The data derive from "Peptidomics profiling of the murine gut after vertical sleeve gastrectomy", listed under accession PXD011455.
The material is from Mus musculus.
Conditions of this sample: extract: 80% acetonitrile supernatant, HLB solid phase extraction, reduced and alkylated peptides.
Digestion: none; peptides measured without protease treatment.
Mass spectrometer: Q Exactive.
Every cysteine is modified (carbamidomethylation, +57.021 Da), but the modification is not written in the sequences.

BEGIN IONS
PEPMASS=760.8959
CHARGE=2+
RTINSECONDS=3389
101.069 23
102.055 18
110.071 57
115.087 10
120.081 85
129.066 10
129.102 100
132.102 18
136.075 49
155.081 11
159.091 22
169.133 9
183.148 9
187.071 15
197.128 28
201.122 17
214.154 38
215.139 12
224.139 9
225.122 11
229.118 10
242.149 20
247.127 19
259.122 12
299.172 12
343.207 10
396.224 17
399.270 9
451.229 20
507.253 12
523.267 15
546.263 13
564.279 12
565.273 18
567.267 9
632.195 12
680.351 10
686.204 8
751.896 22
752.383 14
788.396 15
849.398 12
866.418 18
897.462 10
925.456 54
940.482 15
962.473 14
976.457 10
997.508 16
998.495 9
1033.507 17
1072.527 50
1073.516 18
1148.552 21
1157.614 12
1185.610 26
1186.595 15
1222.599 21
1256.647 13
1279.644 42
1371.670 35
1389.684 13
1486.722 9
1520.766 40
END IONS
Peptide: QLGPQGPQHFIADL - 99%
Modified residues: none | Molecular formula: C69H105N19O20 | Intensity explained: 56% | Backbone bonds with an ion: 7 of 13 | Protein: Gastrin (Gast, P48757) | Stretches of unproven order: Q1-L2, P7-A12
Interpreted peaks:
* 101.069 = a(1)
* 110.071 = immonium H
* 120.081 = immonium F
* 132.102 = y(1)
* 155.081 = int(GP)
* 187.071 = int(AD)
* 214.154 = a(2)
* 224.139 = b(2)-H2O
* 225.122 = b(2)-NH3
* 229.118 = y(2)-H2O
* 242.149 = b(2)
* 247.127 = y(2)
* 299.172 = b(3)
* 396.224 = b(4)
* 507.253 = b(5)-NH3
* 564.279 = b(6)-NH3
* 751.896 = p-H2O²⁺
* 752.383 = p-NH3²⁺
* 788.396 = b(8)-H2O
* 925.456 = b(9)-H2O
* 940.482 = y(8)
* 997.508 = y(9)
* 1072.527 = b(10)-H2O
* 1073.516 = b(10)-NH3
* 1185.610 = b(11)-H2O
* 1186.595 = b(11)-NH3
* 1222.599 = y(11)
* 1256.647 = b(12)-H2O
* 1279.644 = y(12)
* 1371.670 = b(13)-H2O
* 1389.684 = b(13)